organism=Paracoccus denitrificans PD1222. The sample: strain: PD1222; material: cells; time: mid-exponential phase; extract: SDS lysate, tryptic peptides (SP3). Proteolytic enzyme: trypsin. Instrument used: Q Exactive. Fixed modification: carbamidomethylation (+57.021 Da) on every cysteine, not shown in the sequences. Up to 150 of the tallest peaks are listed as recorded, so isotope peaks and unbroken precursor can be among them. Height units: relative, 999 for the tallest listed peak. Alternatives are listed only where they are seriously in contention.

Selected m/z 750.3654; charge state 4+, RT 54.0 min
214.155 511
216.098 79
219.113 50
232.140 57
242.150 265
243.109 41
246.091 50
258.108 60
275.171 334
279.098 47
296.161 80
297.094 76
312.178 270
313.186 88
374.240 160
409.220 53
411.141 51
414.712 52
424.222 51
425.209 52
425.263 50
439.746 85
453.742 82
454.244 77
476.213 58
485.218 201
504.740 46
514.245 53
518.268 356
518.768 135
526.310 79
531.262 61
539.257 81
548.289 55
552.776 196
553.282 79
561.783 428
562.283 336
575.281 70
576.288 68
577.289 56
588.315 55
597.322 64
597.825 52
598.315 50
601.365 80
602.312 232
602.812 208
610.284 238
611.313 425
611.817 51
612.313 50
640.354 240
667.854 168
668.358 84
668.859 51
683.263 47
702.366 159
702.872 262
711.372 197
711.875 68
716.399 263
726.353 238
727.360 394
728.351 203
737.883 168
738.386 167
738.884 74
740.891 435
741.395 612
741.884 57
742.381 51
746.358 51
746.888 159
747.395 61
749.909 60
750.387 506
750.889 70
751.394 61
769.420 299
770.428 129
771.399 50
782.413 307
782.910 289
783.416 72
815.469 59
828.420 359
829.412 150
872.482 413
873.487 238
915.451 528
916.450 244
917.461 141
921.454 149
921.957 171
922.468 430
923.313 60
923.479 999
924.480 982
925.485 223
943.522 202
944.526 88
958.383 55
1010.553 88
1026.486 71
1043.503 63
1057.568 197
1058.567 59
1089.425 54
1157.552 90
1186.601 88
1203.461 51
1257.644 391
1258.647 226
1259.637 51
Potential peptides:
  LDRLEAAHESVISAAYDNQSGMNTIHR: 0.99
Formula: C125H200N40O44S | Monoisotopic mass: 2997.4363 Da | Precursor error: -1.3 ppm | Bond coverage: 18 of 26 | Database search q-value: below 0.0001 | Protein match: DUF484 family protein (Pden_2500, A1B4Z3) | Protein's organism: Paracoccus denitrificans | Measured neutral mass: 2997.432 Da
Peak labels:
915.451: y(8)
561.783: b(10)^2+
611.313: b(11)^2+
828.420: y(7)
518.268: b(9)^2+
562.283: b(10)^2+ iso1
782.413: b(15)^2+
769.420: b(7)
782.910: b(15)^2+ iso1
312.178: y(2)
702.872: b(13)-NH3^2+
916.450: y(8) iso1
640.354: y(5)
602.312: b(11)-H2O^2+
602.812: b(11)-H2O^2+ iso1
711.372: b(13)^2+
552.776: b(10)-H2O^2+
921.957: b(17)^2+ iso1
737.883: b(14)-H2O^2+
667.854: b(12)^2+
738.386: b(14)-H2O^2+ iso1
702.366: b(13)-H2O^2+
746.888: b(14)^2+
921.454: b(17)^2+
917.461: y(8) iso2
518.768: b(9)^2+ iso1
770.428: b(7) iso1
1157.552: y(10)
668.358: b(12)^2+ iso1
453.742: b(8)^2+
553.282: b(10)-H2O^2+ iso1
526.310: y(4)
454.244: b(8)^2+ iso1
738.884: b(14)-H2O^2+ iso2
783.416: b(15)^2+ iso2
1026.486: y(9)-NH3
711.875: b(13)^2+ iso1
1043.503: y(9)
747.395: b(14)^2+ iso1
414.712: y(7)^2+
668.859: b(12)^2+ iso2
611.817: b(11)^2+ iso1
612.313: b(11)^2+ iso2
771.399: y(6)
425.263: y(3)
Another precursor seems to contribute: QIAENAGVDGAVVAGK [z=2] - b(2) 242.150, y(3) 275.171, b(3) 313.186, y(4) 374.240, y(7) 601.365, y(8) 716.399, y(9) 815.469, y(10) 872.482, y(11) 943.522, y(12) 1057.568, y(13) 1186.601, y(14) 1257.644